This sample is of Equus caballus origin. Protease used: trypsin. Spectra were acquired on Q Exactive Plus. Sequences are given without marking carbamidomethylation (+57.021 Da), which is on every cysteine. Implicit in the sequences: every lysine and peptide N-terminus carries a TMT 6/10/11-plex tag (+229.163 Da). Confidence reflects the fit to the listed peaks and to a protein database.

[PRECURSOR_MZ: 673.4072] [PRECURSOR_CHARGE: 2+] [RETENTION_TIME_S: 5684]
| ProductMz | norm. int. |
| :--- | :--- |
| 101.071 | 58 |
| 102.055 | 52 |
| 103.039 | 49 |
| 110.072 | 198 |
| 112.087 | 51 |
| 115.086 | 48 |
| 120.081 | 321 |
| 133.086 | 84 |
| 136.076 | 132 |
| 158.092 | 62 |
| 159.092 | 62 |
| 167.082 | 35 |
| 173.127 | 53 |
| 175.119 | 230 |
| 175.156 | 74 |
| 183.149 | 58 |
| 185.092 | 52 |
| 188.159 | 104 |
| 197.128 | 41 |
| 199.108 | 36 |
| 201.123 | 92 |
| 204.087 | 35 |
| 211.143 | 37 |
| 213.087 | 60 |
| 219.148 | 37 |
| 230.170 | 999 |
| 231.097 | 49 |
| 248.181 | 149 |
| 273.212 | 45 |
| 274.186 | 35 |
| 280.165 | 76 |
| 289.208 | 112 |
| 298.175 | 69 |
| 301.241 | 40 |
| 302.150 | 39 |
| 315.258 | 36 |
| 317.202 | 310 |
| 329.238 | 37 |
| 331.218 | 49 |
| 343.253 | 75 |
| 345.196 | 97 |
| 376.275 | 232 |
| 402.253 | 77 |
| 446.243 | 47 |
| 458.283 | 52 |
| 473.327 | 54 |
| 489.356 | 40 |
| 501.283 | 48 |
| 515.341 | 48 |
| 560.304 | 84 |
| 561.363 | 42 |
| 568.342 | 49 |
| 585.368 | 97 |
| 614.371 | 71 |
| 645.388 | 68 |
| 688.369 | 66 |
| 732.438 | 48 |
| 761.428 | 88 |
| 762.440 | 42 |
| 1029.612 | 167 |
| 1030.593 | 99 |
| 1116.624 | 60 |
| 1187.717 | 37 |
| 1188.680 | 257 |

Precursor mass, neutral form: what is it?
1344.800 Da, the result of (m/z minus 1.00728) times 2.

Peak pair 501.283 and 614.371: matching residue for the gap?
The peaks are 113.088 apart, matching leucine or isoleucine (L/I) with residue mass 113.084.

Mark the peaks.
175.119 (y1 +R), 585.368 (y5), 732.438 (y6 +F), 1029.612 (y9 +PSI), 317.202 (b1 +S), 501.283 (b3 +PS), 614.371 (b4 +I), 761.428 (b5 +F), 158.092 (y1-NH3), 568.342 (y5-NH3), 289.208 (a1), 280.165 (internal PSI-H2O), 298.175 (internal PSI), 112.087 (imm. R-NH3), 120.081 (imm. F), 230.170 (whole tag)

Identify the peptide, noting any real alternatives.
1. SPSIFPLSLR (prob. 99%)

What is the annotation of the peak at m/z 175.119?
Peak at m/z 175.119, assigned y1: the last residue (R), charge 1+.

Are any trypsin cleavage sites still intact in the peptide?
None present.

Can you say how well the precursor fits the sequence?
With a calculated m/z of 673.4057, the error comes to +2.2 ppm.

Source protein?
Ig-like domain-containing protein (A0A9L0SDG9), residues 46 to 55 (not unique: other genes encoding it, 8).